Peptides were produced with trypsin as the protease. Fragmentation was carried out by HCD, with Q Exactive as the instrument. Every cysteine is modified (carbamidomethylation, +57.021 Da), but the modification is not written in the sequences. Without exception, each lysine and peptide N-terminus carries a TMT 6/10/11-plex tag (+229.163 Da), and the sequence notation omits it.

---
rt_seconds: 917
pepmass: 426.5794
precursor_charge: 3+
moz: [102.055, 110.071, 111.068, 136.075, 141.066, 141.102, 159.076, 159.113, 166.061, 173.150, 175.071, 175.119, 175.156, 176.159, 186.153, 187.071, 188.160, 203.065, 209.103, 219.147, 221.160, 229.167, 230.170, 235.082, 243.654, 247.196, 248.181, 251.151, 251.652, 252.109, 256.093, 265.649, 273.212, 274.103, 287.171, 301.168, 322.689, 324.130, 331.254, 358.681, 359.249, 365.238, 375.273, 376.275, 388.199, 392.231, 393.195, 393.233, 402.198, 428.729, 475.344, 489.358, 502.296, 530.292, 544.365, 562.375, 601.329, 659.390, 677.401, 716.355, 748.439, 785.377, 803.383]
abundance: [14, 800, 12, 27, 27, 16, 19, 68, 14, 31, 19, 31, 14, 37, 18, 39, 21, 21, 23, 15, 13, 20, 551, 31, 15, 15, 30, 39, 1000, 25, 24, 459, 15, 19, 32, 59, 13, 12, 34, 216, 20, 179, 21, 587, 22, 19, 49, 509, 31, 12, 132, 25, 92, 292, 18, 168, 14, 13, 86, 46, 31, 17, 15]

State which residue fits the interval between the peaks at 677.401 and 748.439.
Here the gap is 71.038, a match for alanine (A) with its residue mass of 71.037.

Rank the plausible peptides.
HYADSVK
Confidence in the match: 85%
Runners-up: YHADSVK, 10%

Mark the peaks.
110.071 imm(H)
376.275 y1
230.170 tag ion
265.649 b2++
530.292 b2
358.681 b4++
562.375 y3
475.344 y2
502.296 a2
677.401 y4
301.168 b3++
393.195 b5-H2O++
716.355 b4
187.071 internal AD
402.198 b5++
748.439 y5
136.075 imm(Y)
256.093 internal ADS-H2O
203.065 internal DS
359.249 y1-NH3
175.071 internal DS-CO
274.103 internal ADS
159.076 internal AD-CO
544.365 y3-H2O
785.377 b5-H2O
803.383 b5
601.329 b3
659.390 y4-H2O